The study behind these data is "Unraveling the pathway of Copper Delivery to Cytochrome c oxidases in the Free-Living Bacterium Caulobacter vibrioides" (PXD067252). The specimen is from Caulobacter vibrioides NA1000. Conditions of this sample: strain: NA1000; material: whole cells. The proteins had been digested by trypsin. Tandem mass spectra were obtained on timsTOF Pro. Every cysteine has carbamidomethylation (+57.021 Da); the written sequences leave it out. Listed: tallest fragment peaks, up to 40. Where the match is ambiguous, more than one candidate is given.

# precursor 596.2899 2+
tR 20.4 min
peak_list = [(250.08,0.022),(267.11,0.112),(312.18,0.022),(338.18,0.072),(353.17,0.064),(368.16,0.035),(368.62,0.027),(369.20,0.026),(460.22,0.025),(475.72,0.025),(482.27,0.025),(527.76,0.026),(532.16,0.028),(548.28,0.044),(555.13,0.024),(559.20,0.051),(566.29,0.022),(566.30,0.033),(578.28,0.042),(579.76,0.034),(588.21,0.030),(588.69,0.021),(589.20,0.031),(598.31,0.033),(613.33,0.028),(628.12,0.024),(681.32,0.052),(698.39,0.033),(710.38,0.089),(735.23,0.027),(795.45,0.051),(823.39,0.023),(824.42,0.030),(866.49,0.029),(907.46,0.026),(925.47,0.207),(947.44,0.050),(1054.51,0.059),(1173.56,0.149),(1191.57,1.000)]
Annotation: 1191.57: parent | 925.47: y8 | 267.11: b2 | 710.38: y6 | 1054.51: y9 | 368.16: b3 | 824.42: y7 | 613.33: y5 | 907.46: y8-18 | 369.20: y3 | 527.76: y9^2 | 823.39: b7 | 312.18: y2
Interpretation: HETNPMLGHR [99%]
Error: +3.2 ppm
Explained intensity: 61%
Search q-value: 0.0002
From protein: Pyruvate, phosphate dikinase (CCNA_01538, A0A0H3C7L8)
Species: Caulobacter vibrioides
Specificity: one end was not made by the enzyme
Order not fixed by the main ion series: M6-L7, H9-R10